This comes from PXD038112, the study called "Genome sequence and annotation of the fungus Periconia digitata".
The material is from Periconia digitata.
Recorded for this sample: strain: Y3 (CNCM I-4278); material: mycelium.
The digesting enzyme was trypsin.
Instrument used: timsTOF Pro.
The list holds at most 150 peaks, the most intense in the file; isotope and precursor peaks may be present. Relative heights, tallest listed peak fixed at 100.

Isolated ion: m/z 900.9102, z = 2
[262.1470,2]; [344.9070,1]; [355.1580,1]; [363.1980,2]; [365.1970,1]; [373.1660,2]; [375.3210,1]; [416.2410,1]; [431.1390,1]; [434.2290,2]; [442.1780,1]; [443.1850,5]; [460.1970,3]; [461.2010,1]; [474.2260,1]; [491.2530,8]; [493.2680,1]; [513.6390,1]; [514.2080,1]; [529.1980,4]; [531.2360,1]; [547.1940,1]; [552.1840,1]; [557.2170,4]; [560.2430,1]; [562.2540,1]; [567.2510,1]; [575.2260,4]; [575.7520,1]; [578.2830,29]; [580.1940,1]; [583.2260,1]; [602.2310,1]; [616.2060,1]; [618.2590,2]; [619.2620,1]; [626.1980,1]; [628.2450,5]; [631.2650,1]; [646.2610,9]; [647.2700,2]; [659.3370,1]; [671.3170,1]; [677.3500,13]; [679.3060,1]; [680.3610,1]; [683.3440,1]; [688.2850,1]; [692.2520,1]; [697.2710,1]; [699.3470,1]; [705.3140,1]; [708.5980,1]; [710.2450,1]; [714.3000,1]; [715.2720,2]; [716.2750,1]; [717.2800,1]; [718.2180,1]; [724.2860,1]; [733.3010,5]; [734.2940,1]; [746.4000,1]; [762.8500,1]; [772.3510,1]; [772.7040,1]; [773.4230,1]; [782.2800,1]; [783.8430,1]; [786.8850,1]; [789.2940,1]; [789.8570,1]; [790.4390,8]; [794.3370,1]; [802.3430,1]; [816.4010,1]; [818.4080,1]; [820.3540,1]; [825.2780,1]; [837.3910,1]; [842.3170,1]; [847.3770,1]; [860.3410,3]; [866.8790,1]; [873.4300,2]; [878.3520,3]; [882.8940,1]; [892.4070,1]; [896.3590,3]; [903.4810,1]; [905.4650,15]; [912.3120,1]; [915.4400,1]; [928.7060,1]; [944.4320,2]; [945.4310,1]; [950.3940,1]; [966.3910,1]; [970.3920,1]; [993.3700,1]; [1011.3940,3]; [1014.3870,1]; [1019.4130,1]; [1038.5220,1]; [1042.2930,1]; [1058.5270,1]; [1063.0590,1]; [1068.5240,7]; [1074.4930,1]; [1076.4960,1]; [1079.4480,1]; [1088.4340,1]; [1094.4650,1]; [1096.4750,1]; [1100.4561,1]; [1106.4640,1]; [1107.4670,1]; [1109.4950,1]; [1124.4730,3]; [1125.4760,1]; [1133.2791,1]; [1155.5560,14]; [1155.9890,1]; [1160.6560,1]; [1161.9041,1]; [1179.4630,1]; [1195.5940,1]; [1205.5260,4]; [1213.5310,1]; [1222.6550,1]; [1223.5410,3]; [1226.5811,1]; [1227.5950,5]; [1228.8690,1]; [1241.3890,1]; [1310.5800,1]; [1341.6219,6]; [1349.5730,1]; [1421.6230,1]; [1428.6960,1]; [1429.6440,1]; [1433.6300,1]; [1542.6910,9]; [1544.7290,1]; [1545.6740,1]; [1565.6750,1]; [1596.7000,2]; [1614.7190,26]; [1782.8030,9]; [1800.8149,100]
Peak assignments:
262.1470,y(2)
363.1980,y(3)
434.2290,y(4)
491.2530,y(5)
578.2830,y(6)
677.3500,y(7)
790.4390,y(8)
905.4650,y(9)
1068.5240,y(10)
1155.5560,y(11)
1226.5811,y(12)
1341.6219,y(13)
671.3170,y(13) 2+
772.3510,y(15) 2+
1614.7190,y(16)
373.1660,b(4)
460.1970,b(5)
575.2260,b(6)
646.2610,b(7)
733.3010,b(8)
896.3590,b(9)
1011.3940,b(10)
1124.4730,b(11)
1223.5410,b(12)
1310.5800,b(13)
474.2260,y(5)-NH3
659.3370,y(7)-H2O
773.4230,y(8)-NH3
1596.7000,y(16)-H2O
355.1580,b(4)-H2O
557.2170,b(6)-H2O
628.2450,b(7)-H2O
715.2720,b(8)-H2O
878.3520,b(9)-H2O
993.3700,b(10)-H2O
1106.4640,b(11)-H2O
1205.5260,b(12)-H2O
1349.5730,b(14)-H2O
1096.4750,a(11)
892.4070,precursor-NH3 2+
1800.8149,precursor
461.2010,b(5) isotope
647.2700,b(7) isotope
716.2750,b(8)-H2O isotope
717.2800,b(8)-H2O 2nd isotope
1107.4670,b(11)-H2O isotope
1125.4760,b(11) isotope
Candidate peptides:
- SVADSDASYDLVSGATSR | secure, 99%
Chemical formula: C73H117N21O32
Calculated mass: 1799.8174 Da
Precursor mass error: -6.4 ppm
Matched intensity: 76%
Cleavages seen: 15 of 17
Organism: Periconia digitata
Measured neutral mass: 1799.806 Da
Order taken from the database: S1-V2, S17-R18